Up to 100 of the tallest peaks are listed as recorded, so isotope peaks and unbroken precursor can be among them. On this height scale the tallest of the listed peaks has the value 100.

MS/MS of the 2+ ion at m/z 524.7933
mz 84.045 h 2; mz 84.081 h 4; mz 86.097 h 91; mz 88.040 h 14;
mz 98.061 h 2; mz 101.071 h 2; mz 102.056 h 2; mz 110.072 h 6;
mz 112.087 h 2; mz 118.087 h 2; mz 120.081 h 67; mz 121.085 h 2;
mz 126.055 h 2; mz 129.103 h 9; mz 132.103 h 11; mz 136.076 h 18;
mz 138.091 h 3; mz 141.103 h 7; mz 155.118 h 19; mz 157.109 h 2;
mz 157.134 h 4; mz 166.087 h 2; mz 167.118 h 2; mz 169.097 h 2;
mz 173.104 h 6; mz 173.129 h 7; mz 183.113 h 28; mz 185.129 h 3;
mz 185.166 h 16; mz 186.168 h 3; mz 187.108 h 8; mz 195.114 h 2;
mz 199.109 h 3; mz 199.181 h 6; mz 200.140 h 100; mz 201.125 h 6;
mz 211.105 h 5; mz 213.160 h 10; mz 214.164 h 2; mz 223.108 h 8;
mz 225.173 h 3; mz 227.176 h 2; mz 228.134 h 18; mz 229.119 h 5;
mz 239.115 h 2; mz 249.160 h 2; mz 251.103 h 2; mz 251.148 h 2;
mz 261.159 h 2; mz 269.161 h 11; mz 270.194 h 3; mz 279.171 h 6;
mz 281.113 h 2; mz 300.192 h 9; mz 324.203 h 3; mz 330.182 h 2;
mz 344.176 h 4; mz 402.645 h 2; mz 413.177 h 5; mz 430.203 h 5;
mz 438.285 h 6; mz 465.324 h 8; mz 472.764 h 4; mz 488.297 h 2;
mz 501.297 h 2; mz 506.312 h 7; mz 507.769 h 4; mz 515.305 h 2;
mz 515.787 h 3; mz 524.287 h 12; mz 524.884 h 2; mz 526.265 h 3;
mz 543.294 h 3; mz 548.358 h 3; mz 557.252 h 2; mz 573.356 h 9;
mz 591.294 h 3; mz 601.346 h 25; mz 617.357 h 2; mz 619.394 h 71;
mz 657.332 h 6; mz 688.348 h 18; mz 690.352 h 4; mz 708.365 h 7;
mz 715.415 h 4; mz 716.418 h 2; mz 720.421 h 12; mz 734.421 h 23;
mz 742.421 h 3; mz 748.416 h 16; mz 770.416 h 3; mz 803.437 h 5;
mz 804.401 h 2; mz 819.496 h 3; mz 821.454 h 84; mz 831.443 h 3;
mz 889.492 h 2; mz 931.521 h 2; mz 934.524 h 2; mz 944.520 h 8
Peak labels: 132.103 [y1 +I]; 279.171 [y2 +F]; 548.358 [y4 +RI]; 619.394 [y5 +A]; 734.421 [y6 +D]; 821.454 [y7 +S]; 228.134 [b2 +NL]; 657.332 [b6]; 770.416 [b7 +I]; 261.159 [y2-H2O]; 803.437 [y7-H2O]; 211.105 [b2-NH3]; 200.140 [a2]; 742.421 [a7]; 515.787 [p-H2O++]; 173.129 [internal LS-CO]; 183.113 [internal LS-H2O]; 201.125 [internal LS]; 270.194 [internal RI]; 430.203 [internal SDAR]; 488.297 [internal ARIF]; 86.097 [immonium L/I]; 88.040 [immonium D]; 112.087 [immonium R-NH3]; 120.081 [immonium F]; 121.085 [immonium F iso1]
What it could be:
1. NLSDARIFI [99%]
Molecular formula: C47H77N13O14 | Calculated mass: 1047.5713 Da | Intensity explained: 59% | Bond coverage: 7 of 8 | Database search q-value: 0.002 | Taxon: Homo sapiens | Measured neutral mass: 1047.572 Da | Residues the ladder does not order: N1-L2

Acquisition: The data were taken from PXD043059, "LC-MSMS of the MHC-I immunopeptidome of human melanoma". Organism of origin: Homo sapiens. Recorded for this sample: extract: MHC class I immunoprecipitated peptides. Digestion enzyme: none used. These spectra were measured on orbitrap.